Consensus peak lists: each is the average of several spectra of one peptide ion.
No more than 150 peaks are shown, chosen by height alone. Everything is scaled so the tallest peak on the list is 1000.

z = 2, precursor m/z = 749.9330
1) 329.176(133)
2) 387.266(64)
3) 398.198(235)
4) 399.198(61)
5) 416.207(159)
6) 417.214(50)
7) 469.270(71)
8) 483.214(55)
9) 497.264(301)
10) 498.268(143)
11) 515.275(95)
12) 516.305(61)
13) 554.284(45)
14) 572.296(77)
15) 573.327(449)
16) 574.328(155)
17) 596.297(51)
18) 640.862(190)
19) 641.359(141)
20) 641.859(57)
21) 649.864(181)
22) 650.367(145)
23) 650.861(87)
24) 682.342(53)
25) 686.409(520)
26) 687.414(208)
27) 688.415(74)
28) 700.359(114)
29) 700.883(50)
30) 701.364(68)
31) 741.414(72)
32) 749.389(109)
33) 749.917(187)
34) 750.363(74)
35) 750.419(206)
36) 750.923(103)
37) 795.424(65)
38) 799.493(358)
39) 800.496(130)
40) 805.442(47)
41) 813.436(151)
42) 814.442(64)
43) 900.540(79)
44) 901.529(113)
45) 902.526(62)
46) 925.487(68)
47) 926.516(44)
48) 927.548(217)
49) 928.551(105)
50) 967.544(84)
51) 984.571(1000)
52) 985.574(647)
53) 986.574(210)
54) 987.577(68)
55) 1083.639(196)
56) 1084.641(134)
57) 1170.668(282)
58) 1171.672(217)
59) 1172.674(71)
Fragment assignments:
387.27,y3
516.31,y4
573.33,y5
686.41,y6
799.49,y7
927.55,y8
984.57,y9
1083.64,y10
1170.67,y11
649.86,y12++
329.18,b3
416.21,b4
515.28,b5
572.30,b6
700.36,b7
813.44,b8
926.52,b9
967.54,y9-NH3
640.86,y12-H2O++
398.20,b4-H2O
497.26,b5-H2O
554.28,b6-H2O
682.34,b7-H2O
795.42,b8-H2O
741.41,precursor-NH3++
749.92,precursor++
399.20,b4-H2O isotope
417.21,b4 isotope
498.27,b5-H2O isotope
574.33,y5 isotope
641.36,y12-H2O++ isotope
641.86,y12-H2O++ 2nd isotope
650.37,y12++ isotope
650.86,y12++ 2nd isotope
687.41,y6 isotope
688.42,y6 2nd isotope
701.36,b7 isotope
750.42,precursor++ isotope
750.92,precursor++ 2nd isotope
800.50,y7 isotope
814.44,b8 isotope
928.55,y8 isotope
985.57,y9 isotope
986.57,y9 2nd isotope
987.58,y9 3rd isotope
1084.64,y10 isotope
1171.67,y11 isotope
1172.67,y11 2nd isotope
Peptide: SLQSVGQIIGEVLR
Estimated probability: 99%
Modified residues: none; Calculated mass: 1497.8515 Da; Share of listed intensity explained: 92%; Backbone bonds with an ion: 10 of 13

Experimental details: Sample origin: Zea mays. Fragmentation technique: CID.